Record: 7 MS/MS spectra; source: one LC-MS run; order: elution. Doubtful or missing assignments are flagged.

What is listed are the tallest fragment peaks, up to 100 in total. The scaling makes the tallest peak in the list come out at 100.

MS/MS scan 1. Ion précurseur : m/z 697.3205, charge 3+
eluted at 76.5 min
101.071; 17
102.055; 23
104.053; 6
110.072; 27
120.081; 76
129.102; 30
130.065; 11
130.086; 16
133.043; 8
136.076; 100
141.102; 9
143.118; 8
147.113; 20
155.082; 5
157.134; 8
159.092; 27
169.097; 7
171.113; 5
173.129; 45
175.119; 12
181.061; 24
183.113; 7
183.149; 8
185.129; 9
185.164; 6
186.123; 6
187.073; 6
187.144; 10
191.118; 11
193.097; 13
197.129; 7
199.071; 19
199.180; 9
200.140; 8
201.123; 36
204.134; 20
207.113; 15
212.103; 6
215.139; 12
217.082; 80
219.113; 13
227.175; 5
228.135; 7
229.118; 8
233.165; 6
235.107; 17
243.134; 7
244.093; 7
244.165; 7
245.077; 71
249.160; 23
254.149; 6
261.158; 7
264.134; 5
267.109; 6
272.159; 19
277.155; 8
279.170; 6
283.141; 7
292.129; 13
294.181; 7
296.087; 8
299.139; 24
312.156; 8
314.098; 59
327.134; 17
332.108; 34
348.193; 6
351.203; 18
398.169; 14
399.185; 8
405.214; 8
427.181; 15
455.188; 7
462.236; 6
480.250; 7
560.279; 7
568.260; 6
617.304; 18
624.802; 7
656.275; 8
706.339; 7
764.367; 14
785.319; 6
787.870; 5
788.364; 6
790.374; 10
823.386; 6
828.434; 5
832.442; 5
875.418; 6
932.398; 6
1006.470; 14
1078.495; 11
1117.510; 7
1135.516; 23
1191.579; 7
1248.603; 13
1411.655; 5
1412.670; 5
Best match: DESLAYYIENQFHE[Carbamidomethyl]FK [50%]; alternatively DESLAYYIENQFH[Carbamidomethyl]EFK [25%]; alternatively something else [25%]
The site of the modification is ambiguous.
Interpreted peaks for the first candidate:
* 101.071 = immonium Q
* 102.055 = immonium E
* 110.072 = immonium H
* 120.081 = immonium F
* 129.102 = y1-H2O
* 130.086 = y1-NH3
* 136.076 = immonium Y
* 147.113 = y1
* 157.134 = internal LA-CO
* 173.129 = internal SL-CO
* 183.113 = internal SL-H2O
* 185.129 = internal LA
* 201.123 = internal SL
* 207.113 = internal AY-CO
* 215.139 = internal IE-CO
* 217.082 = a2
* 235.107 = internal AY
* 243.134 = internal IE
* 244.093 = internal EN
* 245.077 = b2
* 254.149 = internal SLA-H2O
* 272.159 = internal SLA
* 277.155 = y2-NH3
* 294.181 = y2
* 299.139 = internal YY-CO
* 314.098 = b3-H2O
* 327.134 = internal YY
* 332.108 = b3
* 348.193 = internal LAY
* 398.169 = internal AYY
* 427.181 = b4-H2O
* 462.236 = y3-H2O
* 480.250 = y3
* 568.260 = y8^2
* 617.304 = y4
* 624.802 = y9^2
* 706.339 = y10^2
* 764.367 = y5
* 787.870 = y11^2
* 823.386 = y12^2
* 1006.470 = y7
* 1117.510 = y8-H2O
* 1135.516 = y8
* 1248.603 = y9
* 1411.655 = y10
* 1412.670 = y10 isotope

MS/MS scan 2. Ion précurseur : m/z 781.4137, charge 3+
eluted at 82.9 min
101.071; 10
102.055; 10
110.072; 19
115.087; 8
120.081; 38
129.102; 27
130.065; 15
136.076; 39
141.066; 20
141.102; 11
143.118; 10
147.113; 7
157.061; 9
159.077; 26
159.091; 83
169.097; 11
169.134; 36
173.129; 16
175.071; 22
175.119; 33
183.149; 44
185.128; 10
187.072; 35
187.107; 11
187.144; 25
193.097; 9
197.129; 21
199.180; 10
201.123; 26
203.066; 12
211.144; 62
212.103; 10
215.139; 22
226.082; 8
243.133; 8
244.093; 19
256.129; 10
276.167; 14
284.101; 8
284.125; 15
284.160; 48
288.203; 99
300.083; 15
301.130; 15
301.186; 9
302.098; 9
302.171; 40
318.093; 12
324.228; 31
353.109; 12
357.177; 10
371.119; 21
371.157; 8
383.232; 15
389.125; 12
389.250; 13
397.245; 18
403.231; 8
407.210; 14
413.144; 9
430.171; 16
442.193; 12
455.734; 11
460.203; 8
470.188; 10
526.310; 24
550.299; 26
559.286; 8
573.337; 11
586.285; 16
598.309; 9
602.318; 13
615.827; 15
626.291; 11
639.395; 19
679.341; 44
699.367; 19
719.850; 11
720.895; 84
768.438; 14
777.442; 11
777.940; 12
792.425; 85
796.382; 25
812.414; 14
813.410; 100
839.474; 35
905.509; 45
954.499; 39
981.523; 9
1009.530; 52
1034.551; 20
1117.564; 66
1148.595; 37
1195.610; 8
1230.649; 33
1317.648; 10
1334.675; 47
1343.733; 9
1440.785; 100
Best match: ADN[Deamidated]SVSLTIPLLYDAELHLTR [99%]
Molecular formula: C104H168N26O35
Order not shown by the fragments: A1-D2, S4-T8
Interpreted peaks:
* 102.055 = immonium E
* 110.072 = immonium H
* 136.076 = immonium Y
* 159.077 = a2
* 175.119 = y1
* 187.072 = b2
* 276.167 = y2
* 284.160 = internal SLT-H2O
* 300.083 = internal DN[Deamidated]S-H2O
* 302.098 = b3
* 302.171 = internal SLT
* 318.093 = internal DN[Deamidated]S
* 324.228 = internal IPL
* 371.119 = b4-H2O
* 389.250 = y3
* 470.188 = b5-H2O
* 526.310 = y4
* 559.286 = y9^2
* 602.318 = internal PLLYD
* 615.827 = y10^2
* 639.395 = y5
* 720.895 = y12^2
* 768.438 = y6
* 777.442 = y13^2
* 777.940 = y13^2 isotope
* 839.474 = y7
* 954.499 = y8
* 1117.564 = y9
* 1230.649 = y10
* 1343.733 = y11
* 1440.785 = y12

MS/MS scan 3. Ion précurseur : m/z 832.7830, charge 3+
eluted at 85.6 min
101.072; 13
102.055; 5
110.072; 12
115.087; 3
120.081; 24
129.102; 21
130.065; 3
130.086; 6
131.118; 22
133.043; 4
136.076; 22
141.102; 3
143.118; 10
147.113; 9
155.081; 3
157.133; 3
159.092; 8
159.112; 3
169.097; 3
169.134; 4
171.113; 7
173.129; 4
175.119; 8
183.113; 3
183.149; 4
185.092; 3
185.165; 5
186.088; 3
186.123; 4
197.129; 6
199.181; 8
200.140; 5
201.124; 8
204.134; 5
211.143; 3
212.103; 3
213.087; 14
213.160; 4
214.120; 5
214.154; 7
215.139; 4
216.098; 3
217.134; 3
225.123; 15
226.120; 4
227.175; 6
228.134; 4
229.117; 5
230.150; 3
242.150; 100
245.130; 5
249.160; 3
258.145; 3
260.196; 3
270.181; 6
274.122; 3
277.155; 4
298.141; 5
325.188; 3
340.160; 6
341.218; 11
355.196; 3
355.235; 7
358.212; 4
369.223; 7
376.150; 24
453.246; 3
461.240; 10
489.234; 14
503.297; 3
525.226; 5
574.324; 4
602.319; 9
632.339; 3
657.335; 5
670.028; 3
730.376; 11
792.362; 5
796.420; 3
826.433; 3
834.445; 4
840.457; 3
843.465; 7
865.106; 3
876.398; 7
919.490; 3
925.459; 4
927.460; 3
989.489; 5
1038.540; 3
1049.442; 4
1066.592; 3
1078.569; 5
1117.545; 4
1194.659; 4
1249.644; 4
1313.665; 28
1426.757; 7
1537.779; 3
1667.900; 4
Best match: LQVPDYILQLPVQLH[Carbamidomethyl]DFSWK [30%]; alternatively LQVPDYILQLPVQLHD[Carbamidomethyl]FSWK [10%]; alternatively something else [60%]
The site of the modification is ambiguous.
Interpreted peaks for the first candidate:
* 101.072 = immonium Q
* 110.072 = immonium H
* 120.081 = immonium F
* 129.102 = y1-H2O
* 130.086 = y1-NH3
* 136.076 = immonium Y
* 147.113 = y1
* 159.092 = immonium W
* 214.154 = a2
* 225.123 = b2-NH3
* 242.150 = b2
* 325.188 = internal QVP
* 341.218 = b3
* 355.235 = internal ILQ
* 376.150 = internal PDY
* 489.234 = internal PDYI
* 602.319 = internal PDYIL
* 657.335 = y10^2
* 730.376 = internal PDYILQ
* 834.445 = y13^2
* 876.398 = y6
* 989.489 = y7
* 1078.569 = y17^2
* 1117.545 = y8
* 1313.665 = y10
* 1426.757 = y11
* 1537.779 = y12-NH3
* 1667.900 = y13

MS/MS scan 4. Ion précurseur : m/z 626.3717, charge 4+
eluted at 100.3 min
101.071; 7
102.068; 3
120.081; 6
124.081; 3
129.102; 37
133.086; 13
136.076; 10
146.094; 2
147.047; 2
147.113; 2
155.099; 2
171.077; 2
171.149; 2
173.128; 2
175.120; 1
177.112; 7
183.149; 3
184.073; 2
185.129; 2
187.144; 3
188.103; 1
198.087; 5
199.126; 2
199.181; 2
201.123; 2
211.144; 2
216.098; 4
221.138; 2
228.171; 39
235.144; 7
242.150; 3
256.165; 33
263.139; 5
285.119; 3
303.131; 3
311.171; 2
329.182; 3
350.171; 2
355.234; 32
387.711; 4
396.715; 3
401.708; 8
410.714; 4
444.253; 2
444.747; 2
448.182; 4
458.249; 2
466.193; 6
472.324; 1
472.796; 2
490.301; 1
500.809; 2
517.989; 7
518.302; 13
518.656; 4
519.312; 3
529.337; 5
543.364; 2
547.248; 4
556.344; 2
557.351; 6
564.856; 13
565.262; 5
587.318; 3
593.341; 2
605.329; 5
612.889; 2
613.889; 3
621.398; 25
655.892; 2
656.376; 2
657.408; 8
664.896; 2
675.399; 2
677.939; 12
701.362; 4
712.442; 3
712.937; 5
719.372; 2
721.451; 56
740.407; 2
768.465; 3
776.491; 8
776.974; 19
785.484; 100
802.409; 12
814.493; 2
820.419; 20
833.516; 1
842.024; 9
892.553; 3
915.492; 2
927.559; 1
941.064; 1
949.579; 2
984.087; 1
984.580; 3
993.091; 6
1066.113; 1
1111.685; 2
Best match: [Carbamidomethyl]-VVVYSNTIQSIIAIIRAMGRLK [75%]; alternatively something else [25%]
Interpreted peaks:
* 101.071 = immonium Q
* 129.102 = a1
* 136.076 = immonium Y
* 147.113 = y1
* 173.128 = internal SI-CO
* 185.129 = internal IA
* 188.103 = internal NT-CO
* 198.087 = internal NT-H2O
* 201.123 = internal SI
* 216.098 = internal NT
* 228.171 = a2
* 235.144 = internal VY-CO
* 242.150 = internal IQ
* 256.165 = b2
* 263.139 = internal VY
* 285.119 = internal SNT-H2O
* 303.131 = internal SNT
* 311.171 = internal NTI-H2O
* 329.182 = internal NTI
* 350.171 = internal VYS
* 355.234 = b3
* 466.193 = internal YSNT
* 472.796 = y8^2
* 490.301 = a4
* 518.302 = b4
* 529.337 = y9^2
* 556.344 = y10-NH3^2
* 564.856 = y10^2
* 587.318 = b5-H2O
* 605.329 = b5
* 612.889 = y11-NH3^2
* 621.398 = y11^2
* 675.399 = y6
* 677.939 = y12^2
* 701.362 = b6-H2O
* 712.937 = y13-NH3^2
* 719.372 = b6
* 721.451 = y13^2
* 776.974 = y14-NH3^2
* 785.484 = y14^2
* 802.409 = b7-H2O
* 820.419 = b7
* 833.516 = y15-NH3^2
* 842.024 = y15^2
* 892.553 = y16^2
* 915.492 = b8-H2O
* 927.559 = y8-NH3
* 949.579 = y17^2
* 984.087 = y18-H2O^2
* 984.580 = y18-NH3^2
* 993.091 = y18^2
* 1066.113 = y19-NH3^2
* 1111.685 = y10-NH3

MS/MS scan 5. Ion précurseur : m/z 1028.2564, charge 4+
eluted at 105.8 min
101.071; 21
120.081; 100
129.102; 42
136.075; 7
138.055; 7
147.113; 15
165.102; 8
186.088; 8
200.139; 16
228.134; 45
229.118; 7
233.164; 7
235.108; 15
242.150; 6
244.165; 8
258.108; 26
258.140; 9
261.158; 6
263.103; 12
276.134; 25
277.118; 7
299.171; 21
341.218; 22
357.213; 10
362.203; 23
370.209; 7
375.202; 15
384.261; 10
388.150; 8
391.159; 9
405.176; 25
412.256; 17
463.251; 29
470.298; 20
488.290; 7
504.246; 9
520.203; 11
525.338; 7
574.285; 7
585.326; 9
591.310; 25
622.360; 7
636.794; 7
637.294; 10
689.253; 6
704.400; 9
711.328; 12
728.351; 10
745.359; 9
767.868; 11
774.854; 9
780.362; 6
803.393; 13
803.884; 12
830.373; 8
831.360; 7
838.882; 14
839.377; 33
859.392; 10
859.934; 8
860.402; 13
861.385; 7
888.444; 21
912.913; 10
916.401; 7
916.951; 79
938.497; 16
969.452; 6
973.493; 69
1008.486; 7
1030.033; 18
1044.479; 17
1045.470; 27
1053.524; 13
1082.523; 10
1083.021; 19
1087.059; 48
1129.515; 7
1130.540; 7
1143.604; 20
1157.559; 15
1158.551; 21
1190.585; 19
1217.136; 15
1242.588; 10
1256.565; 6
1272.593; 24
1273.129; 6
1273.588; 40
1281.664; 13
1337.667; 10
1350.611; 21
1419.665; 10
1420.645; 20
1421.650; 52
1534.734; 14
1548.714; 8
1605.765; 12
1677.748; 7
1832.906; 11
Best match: KLDLN[Deamidated]C[Carbamidomethyl]DGQLDFQEFLNLIGGLAIAC[Carbamidomethyl]HDSFIQTSQK [98%]
Molecular formula: C180H281N47O59S2
Order not shown by the fragments: K1-D3, D7-Q9, S29-F30, S34-Q35
Interpreted peaks:
* 101.071 = immonium Q
* 120.081 = immonium F
* 129.102 = y1-H2O
* 147.113 = y1
* 186.088 = internal GQ
* 200.139 = internal LN-CO
* 228.134 = internal LN
* 229.118 = internal LD
* 233.164 = internal FL-CO
* 235.108 = internal SF
* 242.150 = internal QL
* 258.108 = internal QE
* 261.158 = internal FL
* 263.103 = internal DF
* 276.134 = internal FQ
* 277.118 = internal EF
* 299.171 = internal GQL
* 341.218 = internal LNL
* 357.213 = b3
* 362.203 = y3
* 375.202 = internal FLN
* 391.159 = internal DFQ
* 405.176 = internal FQE
* 463.251 = y4
* 470.298 = b4
* 488.290 = internal FLNL
* 504.246 = internal QLDF
* 520.203 = internal DFQE
* 574.285 = y5-NH3
* 585.326 = b5
* 591.310 = y5
* 637.294 = b11^2
* 704.400 = y6
* 711.328 = y12^2
* 745.359 = b6
* 767.868 = y13^2
* 774.854 = b13^2
* 803.393 = y14^2
* 830.373 = b14-H2O^2
* 839.377 = b14^2
* 859.934 = y15^2
* 888.444 = y16^2
* 912.913 = b15^2
* 916.951 = y17^2
* 938.497 = y8
* 969.452 = b16^2
* 973.493 = y18^2
* 1030.033 = y19^2
* 1045.470 = b9
* 1053.524 = y9
* 1083.021 = b18^2
* 1087.059 = y20^2
* 1130.540 = b19-H2O^2
* 1143.604 = y21^2
* 1158.551 = b10
* 1190.585 = y10
* 1217.136 = y22^2
* 1256.565 = b11-NH3
* 1273.129 = y23-NH3^2
* 1273.588 = b11
* 1281.664 = y23^2
* 1350.611 = y11
* 1420.645 = b12
* 1421.650 = y12
* 1534.734 = y13
* 1548.714 = b13
* 1605.765 = y14
* 1677.748 = b14
* 1832.906 = y17

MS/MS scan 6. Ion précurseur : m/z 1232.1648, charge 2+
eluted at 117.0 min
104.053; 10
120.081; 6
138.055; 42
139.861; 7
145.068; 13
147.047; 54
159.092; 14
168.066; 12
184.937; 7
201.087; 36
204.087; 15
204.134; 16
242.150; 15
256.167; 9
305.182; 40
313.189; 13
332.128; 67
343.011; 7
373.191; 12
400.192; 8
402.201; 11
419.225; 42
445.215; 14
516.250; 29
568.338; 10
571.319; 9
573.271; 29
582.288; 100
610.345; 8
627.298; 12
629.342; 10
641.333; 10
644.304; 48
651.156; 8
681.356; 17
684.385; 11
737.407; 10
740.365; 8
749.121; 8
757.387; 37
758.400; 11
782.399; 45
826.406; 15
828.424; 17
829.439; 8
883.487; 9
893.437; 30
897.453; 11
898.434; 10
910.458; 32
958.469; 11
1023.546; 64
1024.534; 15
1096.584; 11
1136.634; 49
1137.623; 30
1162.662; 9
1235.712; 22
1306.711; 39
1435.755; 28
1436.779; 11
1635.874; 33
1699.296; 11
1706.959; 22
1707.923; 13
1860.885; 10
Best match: unassigned

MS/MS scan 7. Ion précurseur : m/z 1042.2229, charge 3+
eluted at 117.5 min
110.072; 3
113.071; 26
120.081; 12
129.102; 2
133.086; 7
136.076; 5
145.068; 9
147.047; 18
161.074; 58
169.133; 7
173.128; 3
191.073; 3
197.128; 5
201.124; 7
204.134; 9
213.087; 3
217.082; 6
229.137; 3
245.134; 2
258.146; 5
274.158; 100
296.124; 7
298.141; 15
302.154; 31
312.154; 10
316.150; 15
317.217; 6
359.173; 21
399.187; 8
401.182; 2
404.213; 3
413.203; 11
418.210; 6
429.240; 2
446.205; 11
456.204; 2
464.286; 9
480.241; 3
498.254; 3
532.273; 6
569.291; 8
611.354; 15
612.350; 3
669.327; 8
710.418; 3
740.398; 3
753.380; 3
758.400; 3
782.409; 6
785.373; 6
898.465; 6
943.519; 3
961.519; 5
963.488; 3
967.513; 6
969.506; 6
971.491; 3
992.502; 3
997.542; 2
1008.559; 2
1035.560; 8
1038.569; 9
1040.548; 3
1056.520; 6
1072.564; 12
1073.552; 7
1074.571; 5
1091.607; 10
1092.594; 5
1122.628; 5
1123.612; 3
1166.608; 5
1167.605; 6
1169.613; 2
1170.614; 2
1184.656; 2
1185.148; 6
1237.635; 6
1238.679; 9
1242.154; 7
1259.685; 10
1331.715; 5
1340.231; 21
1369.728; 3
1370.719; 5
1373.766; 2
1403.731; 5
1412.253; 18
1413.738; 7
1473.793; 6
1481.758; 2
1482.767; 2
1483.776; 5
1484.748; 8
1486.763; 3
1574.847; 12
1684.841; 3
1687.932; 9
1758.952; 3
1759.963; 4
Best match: [Carbamidomethyl]-MLGSPVDSVLFYAITTLHNLLLHQEGAK [60%]; alternatively M[Carbamidomethyl]LGSPVDSVLFYAITTLHNLLLHQEGAK [10%]; alternatively something else [30%]
The site of the modification is ambiguous.
Interpreted peaks for the first candidate:
* 110.072 = immonium H
* 120.081 = immonium F
* 129.102 = y1-H2O
* 136.076 = immonium Y
* 161.074 = a1
* 169.133 = internal PV-CO
* 197.128 = internal PV
* 201.124 = y2-NH3
* 258.146 = y3-NH3
* 274.158 = a2
* 302.154 = b2
* 312.154 = internal PVD
* 359.173 = b3
* 399.187 = internal SPVD
* 404.213 = y4
* 418.210 = a4
* 446.205 = b4
* 498.254 = internal PVDSV
* 532.273 = y5
* 669.327 = y6
* 782.409 = y7
* 961.519 = y17^2
* 1056.520 = b10
* 1091.607 = y19^2
* 1122.628 = y10
* 1184.656 = y21^2
* 1185.148 = y21^2 isotope
* 1242.154 = y22^2
* 1259.685 = y11
* 1331.715 = y24-NH3^2
* 1340.231 = y24^2
* 1403.731 = y26-NH3^2
* 1412.253 = y26^2
* 1473.793 = y13
* 1574.847 = y14
* 1687.932 = y15
* 1758.952 = y16
* 1759.963 = y16 isotope

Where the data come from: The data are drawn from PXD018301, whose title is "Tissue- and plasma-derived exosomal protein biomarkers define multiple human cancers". The study covers Homo sapiens and Mus musculus. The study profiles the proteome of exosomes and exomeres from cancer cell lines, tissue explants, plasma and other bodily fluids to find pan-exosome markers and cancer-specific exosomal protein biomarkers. The peptides result from digestion with trypsin. The fragments were produced by HCD.